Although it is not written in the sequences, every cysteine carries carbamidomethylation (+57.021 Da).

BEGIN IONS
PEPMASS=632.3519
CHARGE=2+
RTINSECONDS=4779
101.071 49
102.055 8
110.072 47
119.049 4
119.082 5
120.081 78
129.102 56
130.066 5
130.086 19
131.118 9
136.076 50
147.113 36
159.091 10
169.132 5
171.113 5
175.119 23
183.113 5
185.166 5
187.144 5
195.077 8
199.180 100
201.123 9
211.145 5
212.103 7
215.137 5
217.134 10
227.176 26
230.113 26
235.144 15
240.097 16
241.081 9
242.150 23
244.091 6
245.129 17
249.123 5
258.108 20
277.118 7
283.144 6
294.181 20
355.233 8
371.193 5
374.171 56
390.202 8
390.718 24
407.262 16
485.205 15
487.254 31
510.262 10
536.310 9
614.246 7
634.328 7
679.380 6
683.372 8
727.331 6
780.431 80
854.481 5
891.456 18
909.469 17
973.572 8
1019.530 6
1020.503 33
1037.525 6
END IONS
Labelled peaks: 147.11 = y1, 294.18 = y2, 407.26 = y3, 536.31 = y4, 683.37 = y5, 780.43 = y6, 390.72 = y6++, 909.47 = y7, 1037.53 = y8, 227.18 = b2, 355.23 = b3, 129.10 = y1-H2O, 130.09 = y1-NH3, 891.46 = y7-H2O, 1019.53 = y8-H2O, 1020.50 = y8-NH3, 510.26 = y8-H2O++, 199.18 = a2, 217.13 = int(PF-CO), 230.11 = int(QE-CO), 240.10 = int(QE-H2O), 242.15 = int(LQ), 245.13 = int(PF), 249.12 = int(FE-CO), 258.11 = int(QE), 277.12 = int(FE), 371.19 = int(LQE), 374.17 = int(EPF), 390.20 = int(FEL), 487.25 = int(PFEL), 101.07 = Imm-Q, 102.06 = Imm-E, 120.08 = Imm-F
Ranked matches:
1) ILQEPFELFK (99%)
Elemental formula: C62H94N12O16
Precursor error: -1.4 ppm
Matched intensity: 74%
Bond coverage: 8 of 9
Source protein: Beta-lactamase-related domain-containing protein (DPMN_117234, A0A9D4QVG8)
Residues: 163-172

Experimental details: Sample source (organism): Dreissena polymorpha. The peptides come from proteins digested with trypsin. Instrument used: Q Exactive HF.